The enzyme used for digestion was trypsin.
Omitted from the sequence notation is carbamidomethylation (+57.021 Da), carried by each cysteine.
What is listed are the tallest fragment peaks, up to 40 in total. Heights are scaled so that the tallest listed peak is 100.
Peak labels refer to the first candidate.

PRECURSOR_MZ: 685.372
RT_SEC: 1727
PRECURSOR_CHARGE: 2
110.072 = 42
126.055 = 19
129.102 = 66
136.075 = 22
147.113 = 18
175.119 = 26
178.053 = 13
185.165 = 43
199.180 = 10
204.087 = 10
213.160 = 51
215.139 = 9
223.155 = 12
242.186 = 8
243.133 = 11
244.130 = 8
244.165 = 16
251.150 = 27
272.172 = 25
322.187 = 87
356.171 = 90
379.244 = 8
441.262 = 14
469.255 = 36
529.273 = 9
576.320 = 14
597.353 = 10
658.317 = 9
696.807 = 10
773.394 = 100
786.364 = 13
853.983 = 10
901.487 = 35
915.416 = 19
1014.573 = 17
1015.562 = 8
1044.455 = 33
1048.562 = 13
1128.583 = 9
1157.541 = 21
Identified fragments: y1 = 175.119, y2 = 322.187, y7 = 773.394, y8 = 901.487, y9 = 1014.573, y10²⁺ = 576.320, b3 = 356.171, b4 = 469.255, b5 = 597.353, b10 = 1048.562, a4 = 441.262, internal-HL-CO = 223.155, internal-LK = 242.186, internal-HL = 251.150, internal-HLK = 379.244, imm(H) = 110.072
Candidate peptides:
1. FAHLKPAAPDFR - very high, 99%
PTMs: none
Chemical formula: C65H96N18O15
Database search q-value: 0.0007
Observed mass: 1368.729 Da
Order taken from the database: F1-A2, P6-D10